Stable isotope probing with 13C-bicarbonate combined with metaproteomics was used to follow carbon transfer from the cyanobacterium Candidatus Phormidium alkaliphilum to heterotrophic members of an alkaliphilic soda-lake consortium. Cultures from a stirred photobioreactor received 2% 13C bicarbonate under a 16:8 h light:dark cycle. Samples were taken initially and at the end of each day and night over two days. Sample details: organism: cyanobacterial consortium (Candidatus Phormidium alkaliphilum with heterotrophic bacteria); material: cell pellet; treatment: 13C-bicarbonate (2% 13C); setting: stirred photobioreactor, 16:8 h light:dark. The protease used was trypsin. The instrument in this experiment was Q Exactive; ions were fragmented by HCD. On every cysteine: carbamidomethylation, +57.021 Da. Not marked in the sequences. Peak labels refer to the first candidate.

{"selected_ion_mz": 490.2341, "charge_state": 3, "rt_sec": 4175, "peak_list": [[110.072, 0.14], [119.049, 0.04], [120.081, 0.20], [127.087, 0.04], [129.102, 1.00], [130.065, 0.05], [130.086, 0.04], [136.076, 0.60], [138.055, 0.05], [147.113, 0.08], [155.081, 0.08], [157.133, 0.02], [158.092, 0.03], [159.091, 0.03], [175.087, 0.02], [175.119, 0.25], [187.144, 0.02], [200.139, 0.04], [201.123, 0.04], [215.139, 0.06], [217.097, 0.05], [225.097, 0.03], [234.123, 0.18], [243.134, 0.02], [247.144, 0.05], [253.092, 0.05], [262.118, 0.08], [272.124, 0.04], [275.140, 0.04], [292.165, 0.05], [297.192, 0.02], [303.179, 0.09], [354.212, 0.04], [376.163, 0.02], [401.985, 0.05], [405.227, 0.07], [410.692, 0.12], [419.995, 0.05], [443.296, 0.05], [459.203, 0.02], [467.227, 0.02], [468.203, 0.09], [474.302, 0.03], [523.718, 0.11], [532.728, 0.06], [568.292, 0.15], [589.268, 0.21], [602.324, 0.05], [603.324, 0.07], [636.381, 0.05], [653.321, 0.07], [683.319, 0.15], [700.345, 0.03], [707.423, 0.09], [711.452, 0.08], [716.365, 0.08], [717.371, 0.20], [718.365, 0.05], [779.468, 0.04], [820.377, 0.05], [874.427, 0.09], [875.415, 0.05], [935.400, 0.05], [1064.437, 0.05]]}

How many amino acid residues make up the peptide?
11 residues in total.

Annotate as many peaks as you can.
{"y1": 175.119, "y3": 405.227, "y4": 568.292, "y5": 683.319, "y6": 820.377, "y6^2+": 410.692, "y7": 935.400, "y7^2+": 468.203, "y8": 1064.437, "y9^2+": 589.268, "y10^2+": 653.321, "b2": 292.165, "b8^2+": 532.728, "y1-NH3": 158.092, "y7-H2O^2+": 459.203, "y8-H2O^2+": 523.718, "b2-NH3": 275.140, "immonium H": 110.072, "immonium Y": 136.076}

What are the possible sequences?
YKIEDHDYMVR
Assignment confidence: 99%
Also possible: none